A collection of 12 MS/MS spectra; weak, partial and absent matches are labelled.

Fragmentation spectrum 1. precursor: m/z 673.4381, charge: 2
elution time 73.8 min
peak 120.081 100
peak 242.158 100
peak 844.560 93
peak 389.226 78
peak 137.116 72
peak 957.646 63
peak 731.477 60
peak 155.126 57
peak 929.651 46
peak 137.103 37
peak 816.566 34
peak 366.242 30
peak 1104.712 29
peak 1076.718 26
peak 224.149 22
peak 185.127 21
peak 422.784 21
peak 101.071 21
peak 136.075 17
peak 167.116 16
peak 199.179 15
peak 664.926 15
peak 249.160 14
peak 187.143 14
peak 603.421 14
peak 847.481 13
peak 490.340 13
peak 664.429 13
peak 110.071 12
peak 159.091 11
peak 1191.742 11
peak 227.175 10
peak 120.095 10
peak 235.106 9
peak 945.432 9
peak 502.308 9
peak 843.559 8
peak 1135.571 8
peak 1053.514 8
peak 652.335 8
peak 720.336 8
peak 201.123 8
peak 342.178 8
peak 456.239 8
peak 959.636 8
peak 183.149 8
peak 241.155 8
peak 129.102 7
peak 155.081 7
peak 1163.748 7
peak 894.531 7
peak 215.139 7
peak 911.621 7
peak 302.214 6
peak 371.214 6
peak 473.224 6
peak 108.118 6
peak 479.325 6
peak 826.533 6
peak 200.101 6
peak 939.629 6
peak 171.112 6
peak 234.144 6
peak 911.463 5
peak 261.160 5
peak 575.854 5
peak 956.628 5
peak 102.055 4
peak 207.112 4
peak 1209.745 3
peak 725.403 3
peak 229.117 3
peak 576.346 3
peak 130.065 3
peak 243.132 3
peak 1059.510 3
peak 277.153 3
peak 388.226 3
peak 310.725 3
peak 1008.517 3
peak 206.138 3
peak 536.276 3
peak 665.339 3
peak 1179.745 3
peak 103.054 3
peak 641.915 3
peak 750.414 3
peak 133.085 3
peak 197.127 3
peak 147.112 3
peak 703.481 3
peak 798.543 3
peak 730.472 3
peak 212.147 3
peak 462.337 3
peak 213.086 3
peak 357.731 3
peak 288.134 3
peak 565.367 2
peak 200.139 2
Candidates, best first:
#1 R[+10.0083]PLILQLIFSK[+8.0142]	99%
What each peak is:
101.071 imm(Q)
120.081 imm(F)
137.116 y(1)-H2O+
155.126 y(1)+
199.179 internal LI-CO
207.112 internal FS-CO
224.149 y(2)-H2O+
227.175 internal LI
235.106 internal FS
242.158 y(2)+
261.160 internal IF
302.214 b(5)++
357.731 b(6)-NH3++
366.242 b(6)++
371.214 y(3)-H2O+
389.226 y(3)+
422.784 b(7)++
462.337 a(4)+
479.325 b(8)++
490.340 b(4)+
502.308 y(4)+
565.367 internal PLILQ
603.421 b(5)+
664.429 precursor-H2O++
664.926 precursor-NH3++
703.481 a(6)+
731.477 b(6)+
816.566 a(7)+
844.560 b(7)+
929.651 a(8)+
939.629 b(8)-H2O+
957.646 b(8)+
1076.718 a(9)+
1104.712 b(9)+
1163.748 a(10)+
1179.745 y(10)+
1191.742 b(10)+

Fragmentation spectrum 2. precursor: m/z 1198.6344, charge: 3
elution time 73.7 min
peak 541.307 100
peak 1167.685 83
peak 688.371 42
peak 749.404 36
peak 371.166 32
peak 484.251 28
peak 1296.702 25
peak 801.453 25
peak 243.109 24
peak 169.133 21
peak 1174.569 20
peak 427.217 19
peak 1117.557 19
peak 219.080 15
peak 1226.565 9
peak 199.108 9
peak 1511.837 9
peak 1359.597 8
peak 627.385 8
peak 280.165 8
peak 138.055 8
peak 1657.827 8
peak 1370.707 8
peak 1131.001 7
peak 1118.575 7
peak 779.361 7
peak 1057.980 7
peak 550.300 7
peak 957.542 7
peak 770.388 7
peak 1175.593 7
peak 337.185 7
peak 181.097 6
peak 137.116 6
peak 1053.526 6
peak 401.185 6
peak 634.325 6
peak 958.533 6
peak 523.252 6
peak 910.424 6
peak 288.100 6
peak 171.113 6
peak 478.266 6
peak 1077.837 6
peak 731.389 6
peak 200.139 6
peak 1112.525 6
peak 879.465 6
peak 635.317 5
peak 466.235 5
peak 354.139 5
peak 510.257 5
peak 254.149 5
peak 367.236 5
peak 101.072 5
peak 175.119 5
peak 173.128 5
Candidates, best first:
#1 NQQLK[+8.0142]EPEAAGPVGTEPTVETLEPLGVLFPSTTK[+8.0142]	90%
What each peak is:
101.072 imm(Q)
137.116 y(1)-H2O+
171.113 internal LG
181.097 internal PT-H2O
199.108 internal PT
243.109 b(2)+
254.149 internal GPV
354.139 b(3)-NH3+
367.236 internal PLGV
371.166 b(3)+
427.217 internal EPTV
466.235 b(4)-H2O+
484.251 b(4)+
523.252 internal PEAAGP
541.307 y(5)+
627.385 internal PLGVLF
688.371 y(6)+
731.389 b(6)-H2O+
749.404 b(6)+
801.453 y(7)+
957.542 y(9)+
1117.557 b(10)+
1167.685 y(11)+
1370.707 b(13)+
1657.827 b(16)+

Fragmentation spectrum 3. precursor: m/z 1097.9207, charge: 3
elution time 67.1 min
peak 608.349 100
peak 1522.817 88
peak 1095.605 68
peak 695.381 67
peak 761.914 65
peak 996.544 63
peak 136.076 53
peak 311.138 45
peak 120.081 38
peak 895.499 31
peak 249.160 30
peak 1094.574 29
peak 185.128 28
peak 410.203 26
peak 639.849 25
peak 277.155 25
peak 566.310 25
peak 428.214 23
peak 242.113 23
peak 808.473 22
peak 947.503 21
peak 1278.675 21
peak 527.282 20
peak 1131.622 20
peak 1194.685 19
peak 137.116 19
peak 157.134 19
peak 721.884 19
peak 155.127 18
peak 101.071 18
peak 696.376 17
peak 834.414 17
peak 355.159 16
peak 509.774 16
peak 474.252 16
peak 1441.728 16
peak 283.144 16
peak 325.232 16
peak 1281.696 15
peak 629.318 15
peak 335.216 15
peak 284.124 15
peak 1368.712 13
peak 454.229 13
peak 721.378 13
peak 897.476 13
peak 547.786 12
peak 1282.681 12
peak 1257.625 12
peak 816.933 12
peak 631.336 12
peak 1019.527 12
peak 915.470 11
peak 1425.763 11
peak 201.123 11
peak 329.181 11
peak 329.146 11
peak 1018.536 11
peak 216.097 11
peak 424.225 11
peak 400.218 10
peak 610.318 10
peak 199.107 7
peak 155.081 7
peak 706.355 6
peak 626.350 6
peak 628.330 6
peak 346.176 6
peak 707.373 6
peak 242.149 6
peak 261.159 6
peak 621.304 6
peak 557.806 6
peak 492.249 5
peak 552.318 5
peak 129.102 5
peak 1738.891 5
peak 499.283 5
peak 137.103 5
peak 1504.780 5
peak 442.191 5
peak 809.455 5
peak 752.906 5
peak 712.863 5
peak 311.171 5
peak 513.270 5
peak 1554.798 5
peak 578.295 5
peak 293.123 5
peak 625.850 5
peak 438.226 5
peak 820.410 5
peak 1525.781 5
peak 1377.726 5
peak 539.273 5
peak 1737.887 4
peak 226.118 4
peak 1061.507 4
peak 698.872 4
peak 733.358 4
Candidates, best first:
#1 IAPTK[+8.0142]NEQQLFYISQPGSSVVTSLSPGEAVK[+8.0142]	99%
What each peak is:
101.071 imm(Q)
120.081 imm(F)
136.076 imm(Y)
137.116 y(1)-H2O+
155.081 internal PG
155.127 y(1)+
157.134 a(2)+
185.128 b(2)+
199.107 internal PT
201.123 internal IS
216.097 internal SQ
226.118 internal QP
242.113 internal PGS
242.149 internal QL
249.160 internal YI-CO
261.159 internal LF
277.155 internal YI
283.144 internal FY-CO
284.124 internal PGE
311.138 internal FY
311.171 internal ISQ-H2O
325.232 y(3)+
329.146 internal PGSS
329.181 internal ISQ
335.216 internal PTK[+8.0142]
355.159 internal PGEA
424.225 internal LFY
428.214 internal PGSSV
454.229 internal PGEAV
509.774 b(9)++
527.282 internal PGSSVV
557.806 b(10)-NH3++
566.310 b(10)++
608.349 y(6)+
631.336 b(11)-NH3++
639.849 b(11)++
695.381 y(7)+
706.355 internal PTK[+8.0142]NEQ
712.863 b(12)-NH3++
721.378 b(12)++
721.884 b(12)++ isotope
752.906 y(16)-H2O++
761.914 y(16)++
808.473 y(8)+
816.933 y(17)-H2O++
895.499 y(9)+
996.544 y(10)+
1018.536 b(9)+
1095.605 y(11)+
1131.622 b(10)+
1194.685 y(12)+
1278.675 b(11)+
1281.696 y(13)+
1425.763 y(15)+
1522.817 y(16)+
1737.887 y(18)+
1738.891 y(18)+ isotope

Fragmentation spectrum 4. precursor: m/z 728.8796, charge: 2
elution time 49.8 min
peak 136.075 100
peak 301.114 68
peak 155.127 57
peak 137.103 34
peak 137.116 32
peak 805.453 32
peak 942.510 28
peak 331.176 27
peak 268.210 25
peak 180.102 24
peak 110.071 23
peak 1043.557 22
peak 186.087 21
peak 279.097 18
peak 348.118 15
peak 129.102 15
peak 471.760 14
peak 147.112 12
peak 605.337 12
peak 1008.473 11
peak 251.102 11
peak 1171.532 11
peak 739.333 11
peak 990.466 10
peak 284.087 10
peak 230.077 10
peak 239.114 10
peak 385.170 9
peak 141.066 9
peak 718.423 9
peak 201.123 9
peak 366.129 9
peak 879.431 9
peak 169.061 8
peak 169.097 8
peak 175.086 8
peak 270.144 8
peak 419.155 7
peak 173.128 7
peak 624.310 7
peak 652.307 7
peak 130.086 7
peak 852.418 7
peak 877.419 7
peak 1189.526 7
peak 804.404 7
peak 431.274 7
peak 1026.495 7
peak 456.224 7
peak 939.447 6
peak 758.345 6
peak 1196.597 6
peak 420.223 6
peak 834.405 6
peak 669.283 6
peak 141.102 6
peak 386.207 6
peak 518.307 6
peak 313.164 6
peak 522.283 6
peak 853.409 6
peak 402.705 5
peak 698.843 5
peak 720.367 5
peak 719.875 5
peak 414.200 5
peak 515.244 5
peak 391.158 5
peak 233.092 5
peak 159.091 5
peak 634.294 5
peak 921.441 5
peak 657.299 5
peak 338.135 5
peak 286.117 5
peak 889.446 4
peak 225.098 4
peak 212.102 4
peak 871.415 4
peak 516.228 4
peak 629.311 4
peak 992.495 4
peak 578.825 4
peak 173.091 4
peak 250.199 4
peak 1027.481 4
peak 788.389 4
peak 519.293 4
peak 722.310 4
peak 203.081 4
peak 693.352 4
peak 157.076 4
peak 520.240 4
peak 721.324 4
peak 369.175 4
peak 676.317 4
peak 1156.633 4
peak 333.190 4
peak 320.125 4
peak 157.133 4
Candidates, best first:
#1 ANDLTHSLSSYLK[+8.0142]	99%
What each peak is:
110.071 imm(H)
136.075 imm(Y)
137.116 y(1)-H2O+
155.127 y(1)+
169.061 b(2)-NH3+
173.128 internal SL-CO
186.087 b(2)+
201.123 internal SL
225.098 internal HS
230.077 internal ND
233.092 internal SY-H2O
239.114 internal TH
250.199 y(2)-H2O+
251.102 internal SY
268.210 y(2)+
284.087 b(3)-NH3+
301.114 b(3)+
320.125 internal SSY-H2O
338.135 internal SSY
414.200 b(4)+
431.274 y(3)+
471.760 y(8)++
515.244 b(5)+
518.307 y(4)+
522.283 y(9)++
578.825 y(10)++
605.337 y(5)+
624.310 a(6)+
634.294 b(6)-H2O+
652.307 b(6)+
693.352 y(12)++
718.423 y(6)+
719.875 precursor-H2O++
720.367 precursor-NH3++
721.324 b(7)-H2O+
722.310 b(7)-NH3+
739.333 b(7)+
805.453 y(7)+
834.405 b(8)-H2O+
852.418 b(8)+
921.441 b(9)-H2O+
939.447 b(9)+
942.510 y(8)+
1008.473 b(10)-H2O+
1026.495 b(10)+
1043.557 y(9)+
1156.633 y(10)+
1171.532 b(11)-H2O+

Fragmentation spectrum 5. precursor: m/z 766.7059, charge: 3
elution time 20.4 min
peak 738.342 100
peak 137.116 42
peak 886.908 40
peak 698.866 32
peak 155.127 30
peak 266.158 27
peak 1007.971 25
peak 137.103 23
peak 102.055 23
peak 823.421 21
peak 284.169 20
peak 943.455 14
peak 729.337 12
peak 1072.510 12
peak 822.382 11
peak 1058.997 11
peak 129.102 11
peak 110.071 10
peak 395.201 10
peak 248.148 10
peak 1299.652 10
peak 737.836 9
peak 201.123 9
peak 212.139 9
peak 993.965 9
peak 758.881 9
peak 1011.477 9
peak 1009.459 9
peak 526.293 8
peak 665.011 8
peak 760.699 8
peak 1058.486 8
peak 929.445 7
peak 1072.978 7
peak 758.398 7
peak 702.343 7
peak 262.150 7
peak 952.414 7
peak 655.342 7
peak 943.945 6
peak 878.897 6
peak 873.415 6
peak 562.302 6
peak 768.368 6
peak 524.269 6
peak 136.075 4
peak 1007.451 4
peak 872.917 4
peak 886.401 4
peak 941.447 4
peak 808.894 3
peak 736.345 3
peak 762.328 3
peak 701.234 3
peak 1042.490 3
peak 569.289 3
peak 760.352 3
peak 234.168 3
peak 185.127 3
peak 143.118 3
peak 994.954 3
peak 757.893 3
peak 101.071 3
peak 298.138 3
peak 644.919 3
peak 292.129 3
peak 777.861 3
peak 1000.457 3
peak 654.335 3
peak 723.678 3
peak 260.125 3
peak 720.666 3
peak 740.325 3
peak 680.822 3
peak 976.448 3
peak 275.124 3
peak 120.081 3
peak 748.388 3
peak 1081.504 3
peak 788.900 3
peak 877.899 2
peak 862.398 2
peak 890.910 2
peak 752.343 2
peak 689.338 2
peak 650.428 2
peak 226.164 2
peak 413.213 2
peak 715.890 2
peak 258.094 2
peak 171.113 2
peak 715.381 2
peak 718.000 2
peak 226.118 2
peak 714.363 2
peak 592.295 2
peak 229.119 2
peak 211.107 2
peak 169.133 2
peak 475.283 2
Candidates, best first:
#1 EVER[+10.0083]PVANR[+10.0083]EC[+57.0215]DPAELEEK[+8.0142]	99%
What each peak is:
102.055 a(1)+
137.116 y(1)-H2O+
143.118 internal VA-CO
155.127 y(1)+
171.113 internal VA
201.123 a(2)+
211.107 b(2)-H2O+
229.119 b(2)+
266.158 y(2)-H2O+
284.169 y(2)+
298.138 internal PAE
395.201 y(3)-H2O+
413.213 y(3)+
524.269 b(4)+
526.293 y(4)+
592.295 b(10)-NH3++
655.342 y(5)+
680.822 b(11)++
729.337 b(12)-H2O++
738.342 b(12)++
760.699 precursor-H2O+++
777.861 b(13)-H2O++
822.382 b(14)++
823.421 y(7)+
877.899 b(15)-H2O++
886.908 b(15)++
943.455 b(16)++
1007.971 b(17)++
1072.510 b(18)++

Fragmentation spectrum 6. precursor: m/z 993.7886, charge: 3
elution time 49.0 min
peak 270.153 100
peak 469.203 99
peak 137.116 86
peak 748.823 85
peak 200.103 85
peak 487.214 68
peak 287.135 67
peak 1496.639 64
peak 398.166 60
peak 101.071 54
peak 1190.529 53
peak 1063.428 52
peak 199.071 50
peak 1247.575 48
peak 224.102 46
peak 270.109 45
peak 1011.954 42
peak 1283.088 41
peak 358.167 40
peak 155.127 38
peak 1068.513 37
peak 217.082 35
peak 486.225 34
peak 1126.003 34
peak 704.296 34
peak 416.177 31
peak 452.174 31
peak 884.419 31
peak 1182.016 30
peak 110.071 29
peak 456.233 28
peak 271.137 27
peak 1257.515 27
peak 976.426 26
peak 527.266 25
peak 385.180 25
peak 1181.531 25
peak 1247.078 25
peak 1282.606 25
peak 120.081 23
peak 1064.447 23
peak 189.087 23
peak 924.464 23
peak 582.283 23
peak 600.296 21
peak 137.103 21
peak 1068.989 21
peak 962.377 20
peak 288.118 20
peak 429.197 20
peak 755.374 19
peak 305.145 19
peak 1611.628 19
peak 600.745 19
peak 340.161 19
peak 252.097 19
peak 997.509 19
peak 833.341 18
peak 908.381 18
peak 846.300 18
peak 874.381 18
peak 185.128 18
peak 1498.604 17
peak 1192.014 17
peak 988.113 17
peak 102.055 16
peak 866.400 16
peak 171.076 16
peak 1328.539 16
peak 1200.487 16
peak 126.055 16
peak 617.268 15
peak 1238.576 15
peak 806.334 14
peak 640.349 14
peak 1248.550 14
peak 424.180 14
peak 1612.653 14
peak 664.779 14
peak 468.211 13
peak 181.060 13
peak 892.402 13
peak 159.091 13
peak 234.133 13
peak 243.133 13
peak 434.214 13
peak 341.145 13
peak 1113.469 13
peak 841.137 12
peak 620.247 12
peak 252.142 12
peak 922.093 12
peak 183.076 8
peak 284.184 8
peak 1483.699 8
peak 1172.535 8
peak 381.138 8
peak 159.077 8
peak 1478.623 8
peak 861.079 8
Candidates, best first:
#1 ESAQAIEDLAGFK[+8.0142]DPAAGHTEESMTDDK[+8.0142]	99%
What each peak is:
101.071 imm(Q)
102.055 a(1)+
110.071 imm(H)
120.081 imm(F)
137.116 y(1)-H2O+
155.127 y(1)+
159.077 internal SA
185.128 internal AI
189.087 a(2)+
199.071 b(2)-H2O+
200.103 internal AQ
217.082 b(2)+
243.133 internal IE
252.142 y(2)-H2O+
270.109 b(3)-H2O+
270.153 y(2)+
271.137 internal AQA
284.184 internal FK[+8.0142]
287.135 internal SAQ
288.118 b(3)+
385.180 y(3)+
398.166 b(4)-H2O+
416.177 b(4)+
429.197 internal AIED
434.214 internal PAAGH
456.233 internal GFK[+8.0142]D
468.211 y(4)-H2O+
469.203 b(5)-H2O+
486.225 y(4)+
487.214 b(5)+
582.283 b(6)-H2O+
600.296 b(6)+
600.745 y(10)++
617.268 y(5)+
620.247 y(11)-H2O++
664.779 y(12)++
704.296 y(6)+
748.823 y(14)++
806.334 y(15)++
833.341 y(7)+
874.381 y(16)++
962.377 y(8)+
976.426 y(18)++
988.113 precursor-NH3+++
1011.954 y(19)++
1063.428 y(9)+
1126.003 y(21)++
1181.531 y(22)-H2O++
1182.016 y(22)-NH3++
1190.529 y(22)++
1200.487 y(10)+
1238.576 b(24)-H2O++
1247.078 y(23)++
1247.575 b(24)++
1257.515 y(11)+
1282.606 y(24)++
1328.539 y(12)+
1478.623 y(14)-H2O+
1483.699 b(14)+
1496.639 y(14)+

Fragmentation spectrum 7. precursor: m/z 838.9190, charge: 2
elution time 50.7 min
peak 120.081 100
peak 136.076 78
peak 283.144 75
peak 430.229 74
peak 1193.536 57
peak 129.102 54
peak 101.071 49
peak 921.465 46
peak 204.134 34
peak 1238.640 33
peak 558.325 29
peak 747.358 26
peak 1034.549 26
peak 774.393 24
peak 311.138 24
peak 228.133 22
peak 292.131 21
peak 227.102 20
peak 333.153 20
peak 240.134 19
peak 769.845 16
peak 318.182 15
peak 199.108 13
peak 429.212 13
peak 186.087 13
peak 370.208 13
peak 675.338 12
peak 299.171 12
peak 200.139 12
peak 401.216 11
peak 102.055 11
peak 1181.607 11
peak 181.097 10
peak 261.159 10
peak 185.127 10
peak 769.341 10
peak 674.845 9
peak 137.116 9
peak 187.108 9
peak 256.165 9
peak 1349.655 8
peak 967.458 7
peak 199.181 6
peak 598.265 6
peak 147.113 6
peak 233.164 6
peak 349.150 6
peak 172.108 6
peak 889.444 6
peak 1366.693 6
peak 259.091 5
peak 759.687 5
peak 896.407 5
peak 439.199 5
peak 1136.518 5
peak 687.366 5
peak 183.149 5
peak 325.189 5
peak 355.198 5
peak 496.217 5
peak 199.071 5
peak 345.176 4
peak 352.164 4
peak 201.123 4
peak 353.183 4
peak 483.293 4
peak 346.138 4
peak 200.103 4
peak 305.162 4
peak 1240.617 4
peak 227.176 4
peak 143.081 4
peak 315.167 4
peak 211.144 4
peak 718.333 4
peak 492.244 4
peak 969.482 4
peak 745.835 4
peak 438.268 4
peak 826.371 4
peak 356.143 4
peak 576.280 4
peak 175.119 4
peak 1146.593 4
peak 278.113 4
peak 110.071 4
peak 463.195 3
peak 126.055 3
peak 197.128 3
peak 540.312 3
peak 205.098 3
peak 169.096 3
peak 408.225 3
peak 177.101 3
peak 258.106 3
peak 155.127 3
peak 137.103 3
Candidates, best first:
#1 FYQGFLFSEKPE[+57.0215]K	70%
What each peak is:
101.071 imm(Q)
102.055 imm(E)
120.081 imm(F)
129.102 y(1)-H2O+
136.076 imm(Y)
147.113 y(1)+
177.101 internal GF-CO
186.087 internal QG
205.098 internal GF
233.164 internal FL-CO
261.159 internal FL
283.144 a(2)+
311.138 b(2)+
315.167 y(2)-H2O+
318.182 internal GFL
333.153 internal QGF
345.176 internal SEK
349.150 internal YQG
355.198 internal EKP
408.225 internal FLF
430.229 y(3)+
439.199 b(3)+
492.244 internal FSEK
496.217 b(4)+
540.312 y(4)-H2O+
558.325 y(4)+
674.845 y(11)-H2O++
675.338 y(11)-NH3++
687.366 y(5)+
774.393 y(6)+
921.465 y(7)+
1034.549 y(8)+
1181.607 y(9)+
1238.640 y(10)+
1349.655 y(11)-NH3+
1366.693 y(11)+

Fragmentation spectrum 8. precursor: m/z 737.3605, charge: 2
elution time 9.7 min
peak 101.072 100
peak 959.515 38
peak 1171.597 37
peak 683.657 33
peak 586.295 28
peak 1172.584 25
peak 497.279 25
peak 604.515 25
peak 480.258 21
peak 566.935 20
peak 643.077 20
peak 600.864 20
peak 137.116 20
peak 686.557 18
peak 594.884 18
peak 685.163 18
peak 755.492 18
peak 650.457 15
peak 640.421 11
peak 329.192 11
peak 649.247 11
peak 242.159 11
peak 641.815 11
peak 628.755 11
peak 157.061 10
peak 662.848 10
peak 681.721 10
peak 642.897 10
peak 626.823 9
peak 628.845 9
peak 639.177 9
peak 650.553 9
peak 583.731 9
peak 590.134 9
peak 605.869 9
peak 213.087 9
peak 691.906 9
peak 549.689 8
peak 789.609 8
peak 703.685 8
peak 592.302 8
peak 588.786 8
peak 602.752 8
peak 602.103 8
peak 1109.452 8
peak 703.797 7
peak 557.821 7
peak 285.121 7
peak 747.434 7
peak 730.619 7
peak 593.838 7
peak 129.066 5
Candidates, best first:
#1 SSQPDPDK[+8.0142]NPASSK[+8.0142]	90%
What each peak is:
101.072 imm(Q)
137.116 y(1)-H2O+
157.061 b(2)-H2O+
242.159 y(2)+
285.121 b(3)-H2O+
329.192 y(3)+
480.258 y(9)++
497.279 y(5)+
586.295 y(11)++
641.815 y(12)-NH3++
747.434 y(7)+
959.515 y(9)+
1171.597 y(11)+

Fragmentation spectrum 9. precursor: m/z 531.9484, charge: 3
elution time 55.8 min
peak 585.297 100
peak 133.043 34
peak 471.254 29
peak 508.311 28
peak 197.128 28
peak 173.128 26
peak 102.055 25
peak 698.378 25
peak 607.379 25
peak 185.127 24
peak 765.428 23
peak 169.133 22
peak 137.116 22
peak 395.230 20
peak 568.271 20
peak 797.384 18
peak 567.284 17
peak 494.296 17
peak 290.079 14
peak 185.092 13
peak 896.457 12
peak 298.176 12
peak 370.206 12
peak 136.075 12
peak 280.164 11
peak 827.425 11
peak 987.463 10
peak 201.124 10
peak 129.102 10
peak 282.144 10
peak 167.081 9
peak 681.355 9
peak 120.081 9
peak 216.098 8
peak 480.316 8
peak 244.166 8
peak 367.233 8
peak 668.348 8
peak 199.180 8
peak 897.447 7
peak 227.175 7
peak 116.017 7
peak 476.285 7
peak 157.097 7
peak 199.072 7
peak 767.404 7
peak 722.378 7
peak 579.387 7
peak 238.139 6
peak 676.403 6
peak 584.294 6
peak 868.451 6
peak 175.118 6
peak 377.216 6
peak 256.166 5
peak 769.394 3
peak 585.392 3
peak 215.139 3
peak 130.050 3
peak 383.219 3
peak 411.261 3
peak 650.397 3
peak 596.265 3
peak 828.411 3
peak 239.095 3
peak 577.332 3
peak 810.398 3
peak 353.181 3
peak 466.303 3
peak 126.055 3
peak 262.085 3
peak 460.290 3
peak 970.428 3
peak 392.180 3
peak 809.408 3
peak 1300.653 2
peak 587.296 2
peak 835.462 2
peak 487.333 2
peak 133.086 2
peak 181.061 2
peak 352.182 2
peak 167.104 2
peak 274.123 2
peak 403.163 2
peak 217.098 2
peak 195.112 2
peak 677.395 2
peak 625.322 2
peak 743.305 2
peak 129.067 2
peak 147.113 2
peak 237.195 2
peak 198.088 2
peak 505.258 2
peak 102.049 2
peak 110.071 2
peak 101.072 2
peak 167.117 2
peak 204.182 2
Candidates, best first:
#1 VPPSLLC[+57.0215]EINTNAR[+10.0083]	99%
What each peak is:
102.055 imm(E)
133.043 imm(C(cam))
157.097 internal PS-CO
167.081 internal PS-H2O
167.117 y(1)-H2O+
169.133 a(2)+
173.128 internal SL-CO
185.092 internal PS
185.127 y(1)+
195.112 internal PP
197.128 b(2)+
198.088 internal NT-H2O
199.180 internal LL-CO
201.124 internal SL
216.098 internal NT
227.175 internal LL
256.166 y(2)+
262.085 internal C[+57.0215]E-CO
274.123 internal LC[+57.0215]
280.164 internal PSL-H2O
282.144 internal PPS
290.079 internal C[+57.0215]E
298.176 internal PSL
353.181 y(3)-NH3+
370.206 y(3)+
395.230 internal PPSL
403.163 internal LC[+57.0215]E
411.261 internal PSLL
466.303 a(5)+
471.254 y(4)+
476.285 b(5)-H2O+
494.296 b(5)+
508.311 internal PPSLL
567.284 y(5)-H2O+
568.271 y(5)-NH3+
579.387 a(6)+
585.297 y(5)+
607.379 b(6)+
681.355 y(6)-NH3+
698.378 y(6)+
767.404 b(7)+
809.408 y(7)-H2O+
810.398 y(7)-NH3+
827.425 y(7)+
896.457 b(8)+
970.428 y(8)-NH3+
987.463 y(8)+
1300.653 y(11)+

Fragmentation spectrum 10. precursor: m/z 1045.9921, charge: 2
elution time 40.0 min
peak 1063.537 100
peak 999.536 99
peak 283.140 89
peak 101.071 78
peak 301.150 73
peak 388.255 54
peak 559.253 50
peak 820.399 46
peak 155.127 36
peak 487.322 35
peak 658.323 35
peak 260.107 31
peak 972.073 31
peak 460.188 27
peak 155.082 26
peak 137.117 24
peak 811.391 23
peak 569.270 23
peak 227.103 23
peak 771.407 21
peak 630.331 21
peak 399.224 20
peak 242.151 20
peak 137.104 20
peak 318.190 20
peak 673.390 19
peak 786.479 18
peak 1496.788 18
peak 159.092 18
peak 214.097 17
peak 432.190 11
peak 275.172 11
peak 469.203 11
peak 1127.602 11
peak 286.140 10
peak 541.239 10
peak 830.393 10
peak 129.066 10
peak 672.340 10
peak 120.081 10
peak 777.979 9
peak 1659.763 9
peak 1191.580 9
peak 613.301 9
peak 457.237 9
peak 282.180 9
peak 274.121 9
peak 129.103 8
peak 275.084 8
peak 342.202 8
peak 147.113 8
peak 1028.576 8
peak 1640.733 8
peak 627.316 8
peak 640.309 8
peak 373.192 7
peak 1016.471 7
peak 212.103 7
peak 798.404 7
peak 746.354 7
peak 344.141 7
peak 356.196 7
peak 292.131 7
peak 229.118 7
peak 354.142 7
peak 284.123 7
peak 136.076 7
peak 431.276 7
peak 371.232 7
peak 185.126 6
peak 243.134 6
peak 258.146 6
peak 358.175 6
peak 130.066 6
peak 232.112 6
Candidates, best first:
#1 ATQMPEGGQGAPPM[+15.9949]YQLYK[+8.0142]	85%
What each peak is:
101.071 imm(Q)
136.076 imm(Y)
137.117 y(1)-H2O+
155.082 b(2)-H2O+
155.127 y(1)+
283.140 b(3)-H2O+
284.123 b(3)-NH3+
301.150 b(3)+
318.190 y(2)+
431.276 y(3)+
432.190 b(4)+
469.203 internal PEGGQ
746.354 internal PPM[+15.9949]YQL
798.404 y(15)-CH4SO++
830.393 y(15)++
999.536 y(8)-CH4SO+
1063.537 y(8)+
1127.602 y(10)-CH4SO+
1191.580 y(10)+
1659.763 y(15)+

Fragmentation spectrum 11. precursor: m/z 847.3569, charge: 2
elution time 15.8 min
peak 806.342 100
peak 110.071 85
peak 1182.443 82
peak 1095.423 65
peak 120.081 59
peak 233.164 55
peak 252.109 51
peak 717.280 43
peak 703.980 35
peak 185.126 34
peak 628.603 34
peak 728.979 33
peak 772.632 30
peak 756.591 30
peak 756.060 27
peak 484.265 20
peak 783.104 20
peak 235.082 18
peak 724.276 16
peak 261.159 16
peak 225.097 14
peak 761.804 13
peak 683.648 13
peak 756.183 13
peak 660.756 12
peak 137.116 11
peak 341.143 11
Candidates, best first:
#1 FINHSC[+57.0215]EPNC[+57.0215]YSR[+10.0083]	85%
What each peak is:
110.071 imm(H)
120.081 imm(F)
185.126 y(1)+
225.097 internal HS
233.164 a(2)+
252.109 internal NH
261.159 b(2)+
341.143 internal EPN
717.280 y(11)++
806.342 y(6)+
1095.423 y(8)+
1182.443 y(9)+

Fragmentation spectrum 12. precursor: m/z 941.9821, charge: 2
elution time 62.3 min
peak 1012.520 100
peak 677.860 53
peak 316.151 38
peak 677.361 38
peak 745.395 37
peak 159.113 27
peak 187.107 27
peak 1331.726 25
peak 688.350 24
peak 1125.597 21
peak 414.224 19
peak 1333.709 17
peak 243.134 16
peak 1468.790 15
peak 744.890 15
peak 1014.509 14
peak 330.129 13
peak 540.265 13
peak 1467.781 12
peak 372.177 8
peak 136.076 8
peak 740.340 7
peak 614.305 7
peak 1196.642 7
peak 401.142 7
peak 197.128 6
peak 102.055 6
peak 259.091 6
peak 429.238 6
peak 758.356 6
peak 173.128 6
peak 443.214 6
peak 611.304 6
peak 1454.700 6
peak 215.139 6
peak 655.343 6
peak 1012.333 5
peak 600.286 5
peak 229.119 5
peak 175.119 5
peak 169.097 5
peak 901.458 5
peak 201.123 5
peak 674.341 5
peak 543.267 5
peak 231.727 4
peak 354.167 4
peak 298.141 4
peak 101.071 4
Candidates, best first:
#1 SVELEEALPVTTAEGMAK[+8.0142]	99%
What each peak is:
102.055 imm(E)
159.113 a(2)+
169.097 b(2)-H2O+
173.128 internal VT-CO
187.107 b(2)+
197.128 internal PV
201.123 internal VT
215.139 internal EL-CO
229.119 internal VE
243.134 internal EL
259.091 internal EE
298.141 b(3)-H2O+
316.151 b(3)+
330.129 internal EEA
354.167 internal ELE-H2O
372.177 internal ELE
414.224 y(4)+
429.238 b(4)+
443.214 internal LEEA
540.265 b(5)-H2O+
543.267 y(5)+
614.305 y(6)+
740.340 b(7)-H2O+
758.356 b(7)+
1012.520 y(10)+
1125.597 y(11)+
1196.642 y(12)+

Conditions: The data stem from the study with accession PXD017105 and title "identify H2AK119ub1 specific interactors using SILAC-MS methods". This one is from Homo sapiens. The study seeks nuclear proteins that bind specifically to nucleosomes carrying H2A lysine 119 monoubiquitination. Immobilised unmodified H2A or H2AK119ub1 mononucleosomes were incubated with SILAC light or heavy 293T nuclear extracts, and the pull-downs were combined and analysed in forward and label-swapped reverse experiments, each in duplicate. The sample: strain: HEK293T; material: nuclear extract pull-down; extract: mononucleosome pull-down, in-gel digest; bait: H2AK119ub1 mononucleosome and unmodified H2A mononucleosome mixed. Proteins were cut into peptides with trypsin. Spectra were acquired by HCD fragmentation; the instrument was Q Exactive.